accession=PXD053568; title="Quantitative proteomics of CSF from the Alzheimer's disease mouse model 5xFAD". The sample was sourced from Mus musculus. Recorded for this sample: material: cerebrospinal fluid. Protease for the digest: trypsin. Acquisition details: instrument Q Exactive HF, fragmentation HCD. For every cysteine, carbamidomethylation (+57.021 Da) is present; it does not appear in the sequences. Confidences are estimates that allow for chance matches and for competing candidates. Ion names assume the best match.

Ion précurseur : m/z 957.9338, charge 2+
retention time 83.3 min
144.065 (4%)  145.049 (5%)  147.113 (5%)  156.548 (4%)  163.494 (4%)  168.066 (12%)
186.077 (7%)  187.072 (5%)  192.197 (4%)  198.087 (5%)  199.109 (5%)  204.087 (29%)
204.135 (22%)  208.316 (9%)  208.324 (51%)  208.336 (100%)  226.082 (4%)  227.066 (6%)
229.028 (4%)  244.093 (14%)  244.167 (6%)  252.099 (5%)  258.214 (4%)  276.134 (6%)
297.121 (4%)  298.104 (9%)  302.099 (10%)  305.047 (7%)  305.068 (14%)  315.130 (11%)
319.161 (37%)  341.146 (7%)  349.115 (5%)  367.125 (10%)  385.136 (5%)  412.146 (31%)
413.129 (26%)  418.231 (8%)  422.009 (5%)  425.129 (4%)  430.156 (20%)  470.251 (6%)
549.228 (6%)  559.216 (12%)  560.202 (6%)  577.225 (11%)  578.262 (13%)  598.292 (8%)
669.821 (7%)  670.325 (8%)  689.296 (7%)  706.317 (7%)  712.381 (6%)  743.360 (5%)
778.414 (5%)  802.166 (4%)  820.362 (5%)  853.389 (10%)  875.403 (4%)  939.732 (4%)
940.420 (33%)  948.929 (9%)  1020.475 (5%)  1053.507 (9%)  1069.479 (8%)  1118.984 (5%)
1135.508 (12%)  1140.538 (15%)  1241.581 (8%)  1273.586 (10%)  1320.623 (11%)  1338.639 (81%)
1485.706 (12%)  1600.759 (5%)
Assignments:
ion	m/z
y1 +K	147.113
y2 +G	204.135
y3 +N(+0.98)	319.161
y4 +V	418.231
y5 +C	578.262
y6 +Q	706.317
y7 +F	853.389
y8 +S	940.420
y9 +L	1053.507
y10 +S	1140.538
y11 +T	1241.581
y12 +P	1338.639
y12^2	669.821
y13 +F	1485.706
y13^2	743.360
b2 +QD	244.093
b3 +A	315.130
b4 +D	430.156
b5 +F	577.225
y6-NH3	689.296
y12-H2O	1320.623
b2-H2O	226.082
b2-NH3	227.066
b3-H2O	297.121
b3-NH3	298.104
b4-H2O	412.146
b4-NH3	413.129
b5-H2O	559.216
b5-NH3	560.202
a5	549.228
prec-H2O^2	948.929
internal DA	187.072
internal PT	199.109
internal FQ	276.134
internal DAD	302.099
y12^2+i	670.325
Possible peptides:
1. QDADFPTSLSFQCVN(+0.98)GK (99%)
Molecular formula: C82H123N21O30S; Precursor error: +3.4 ppm; Source protein: Complement factor I (Cfi, Q61129); Location: 222-238